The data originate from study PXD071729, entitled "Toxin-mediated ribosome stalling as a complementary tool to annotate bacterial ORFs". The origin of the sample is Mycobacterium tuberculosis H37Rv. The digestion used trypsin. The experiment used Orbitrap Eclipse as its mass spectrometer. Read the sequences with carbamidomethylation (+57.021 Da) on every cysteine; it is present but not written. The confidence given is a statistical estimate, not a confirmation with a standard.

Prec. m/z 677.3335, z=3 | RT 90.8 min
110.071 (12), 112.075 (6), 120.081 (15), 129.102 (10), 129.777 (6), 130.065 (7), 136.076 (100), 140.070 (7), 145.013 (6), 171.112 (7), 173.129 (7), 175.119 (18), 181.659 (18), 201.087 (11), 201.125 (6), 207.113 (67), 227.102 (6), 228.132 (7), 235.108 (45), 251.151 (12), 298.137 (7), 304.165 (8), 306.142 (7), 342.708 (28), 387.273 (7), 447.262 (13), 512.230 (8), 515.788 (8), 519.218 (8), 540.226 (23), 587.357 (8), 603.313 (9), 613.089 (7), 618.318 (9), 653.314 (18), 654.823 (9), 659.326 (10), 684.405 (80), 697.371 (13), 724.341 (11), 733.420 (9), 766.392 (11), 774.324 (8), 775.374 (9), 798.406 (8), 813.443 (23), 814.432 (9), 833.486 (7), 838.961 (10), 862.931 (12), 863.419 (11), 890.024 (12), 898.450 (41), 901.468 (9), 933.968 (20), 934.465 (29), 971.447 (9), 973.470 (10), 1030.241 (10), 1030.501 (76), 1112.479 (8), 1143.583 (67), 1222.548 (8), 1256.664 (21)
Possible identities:
- YAAEMAHIIGCEPAEVLR (prob. 0.99)
Modified residues: only the fixed ones
Elemental formula: C88H140N24O27S2
Error: +1.3 ppm
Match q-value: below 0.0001
From protein: Elongation factor 4 (lepA, P9WK97)
Precursor neutral mass: 2028.979 Da
Order not fixed by the main ion series: M5-A6, A14-E15, V16-L17
Peak labels: {"H immonium": 110.071, "Y immonium": 136.076, "IG internal": 171.112, "y1": 175.119, "AE internal": 201.087, "a2": 207.113, "EP internal": 227.102, "b2": 235.108, "HI internal": 251.151, "b3": 306.142, "y6(2+)": 342.708, "y3": 387.273, "y5": 587.357, "y6": 684.405, "y12(2+)": 697.371, "b7": 774.324, "y14(2+)": 798.406, "y7": 813.443, "y15(2+)": 862.931, "y16(2+)": 898.450, "y17(2+)": 933.968, "y17(2+)+i": 934.465, "y8": 973.470, "y9": 1030.501, "y10": 1143.583, "y11": 1256.664}